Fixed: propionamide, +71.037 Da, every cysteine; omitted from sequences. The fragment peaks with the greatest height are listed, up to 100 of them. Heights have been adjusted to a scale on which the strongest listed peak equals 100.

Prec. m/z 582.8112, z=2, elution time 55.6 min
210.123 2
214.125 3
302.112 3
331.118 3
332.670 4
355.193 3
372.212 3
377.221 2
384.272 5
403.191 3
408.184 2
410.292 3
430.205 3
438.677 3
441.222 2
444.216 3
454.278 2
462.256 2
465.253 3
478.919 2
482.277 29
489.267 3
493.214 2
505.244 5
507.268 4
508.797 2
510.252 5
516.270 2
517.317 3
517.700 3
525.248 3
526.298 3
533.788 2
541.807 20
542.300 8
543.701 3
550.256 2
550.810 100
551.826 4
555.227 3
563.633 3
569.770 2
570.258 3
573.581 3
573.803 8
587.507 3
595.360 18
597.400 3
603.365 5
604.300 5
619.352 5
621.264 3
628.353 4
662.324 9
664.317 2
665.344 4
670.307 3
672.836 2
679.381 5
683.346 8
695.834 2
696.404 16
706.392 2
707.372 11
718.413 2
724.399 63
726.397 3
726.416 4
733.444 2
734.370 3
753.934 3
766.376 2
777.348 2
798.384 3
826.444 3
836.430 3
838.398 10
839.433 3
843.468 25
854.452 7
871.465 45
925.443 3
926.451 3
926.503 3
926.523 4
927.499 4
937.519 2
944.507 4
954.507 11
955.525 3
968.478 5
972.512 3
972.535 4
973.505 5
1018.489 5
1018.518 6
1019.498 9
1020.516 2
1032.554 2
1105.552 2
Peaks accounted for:
- y3, 441.22
- y4, 570.26
- y5, 683.35
- y6, 798.38
- b4, 482.28
- b5, 595.36
- b6, 724.40
- b7, 871.47
- b8, 1018.49
- y3-CH4SO, 377.22
- y5-CH4SO, 619.35
- y5-H2O, 665.34
- y6-CH4SO, 734.37
- y8-CH4SO, 944.51
- b4-NH3, 465.25
- b6-H2O, 706.39
- b6-NH3, 707.37
- b7-NH3, 854.45
- b8-CH4SO, 954.51
- a4, 454.28
- a6, 696.40
- precursor-CH4SO++, 550.81
- precursor-H2O++, 573.80
First choice: RPLDIEFM(ox)K - low, 50%; RPLDLEFM(ox)K - low, 50%
Mass alone cannot separate the I and L versions.
Observed mass: 1163.608 Da

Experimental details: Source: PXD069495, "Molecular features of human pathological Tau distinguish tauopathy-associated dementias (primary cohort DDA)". organism=Homo sapiens. Sample details: material: cerebral cortex; clinical group: chronic traumatic encephalopathy; extract: sarkosyl-insoluble fraction. Digestion enzyme: trypsin. Spectra from timsTOF Pro.